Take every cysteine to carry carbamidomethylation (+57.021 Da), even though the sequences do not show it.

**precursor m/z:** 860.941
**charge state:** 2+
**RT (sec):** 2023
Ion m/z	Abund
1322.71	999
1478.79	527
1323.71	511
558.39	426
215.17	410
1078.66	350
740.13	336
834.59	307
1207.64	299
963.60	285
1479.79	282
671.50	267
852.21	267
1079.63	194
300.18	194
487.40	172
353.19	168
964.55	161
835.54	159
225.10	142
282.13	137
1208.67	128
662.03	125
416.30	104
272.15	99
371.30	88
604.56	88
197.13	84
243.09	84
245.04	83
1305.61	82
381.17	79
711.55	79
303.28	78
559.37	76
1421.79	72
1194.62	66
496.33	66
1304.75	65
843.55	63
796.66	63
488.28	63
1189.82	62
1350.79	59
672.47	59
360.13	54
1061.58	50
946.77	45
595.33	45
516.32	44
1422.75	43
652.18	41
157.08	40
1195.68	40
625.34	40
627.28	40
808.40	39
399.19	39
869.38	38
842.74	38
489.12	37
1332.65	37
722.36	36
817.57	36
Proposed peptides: {"EIGVDEDEYIAALRK": 0.99}
Modifications: none
Intensity explained: 88%
Backbone bonds with an ion: 13 of 14
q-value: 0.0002
Observed mass: 1719.867 Da
Residues the ladder does not order: R14-K15
Assigned peaks:
ion	m/z
y11	1322.71
y13	1478.79
y11 isotope	1323.71
y5	558.39
a2	215.17
y9	1078.66
y13^2	740.13
y7	834.59
y10	1207.64
y8	963.60
y13 isotope	1479.79
y6	671.50
p-18^2	852.21
y9 isotope	1079.63
b3	300.18
y4	487.40
y8 isotope	964.55
y7 isotope	835.54
b2-18	225.10
b3-18	282.13
y10 isotope	1208.67
y11^2	662.03
y3	416.30
a3	272.15
a4	371.30
y10^2	604.56
b2	243.09
b12	1305.61
b4-18	381.17
y12^2	711.55
y2	303.28
y5 isotope	559.37
y12	1421.79
b5-18	496.33
y11-18	1304.75
y14^2	796.66
y4 isotope	488.28
y6 isotope	672.47
y9-17	1061.58
y10-18^2	595.33
y12 isotope	1422.75
b6-18	625.34
b4	399.19
b8-18	869.38
y7-17	817.57

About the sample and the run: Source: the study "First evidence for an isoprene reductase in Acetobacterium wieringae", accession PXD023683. The sample: organism: enrichment culture (Acetobacterium wieringae and Comamonas sp.); material: cells; medium: H2/bicarbonate minimal medium; treatment: isoprene; time: 10 days. Enzyme used for proteolysis: trypsin. MS instrument: Orbitrap Fusion Lumos | fragmentation: HCD. Fragment masses are of low resolution, good to about 0.5 m/z.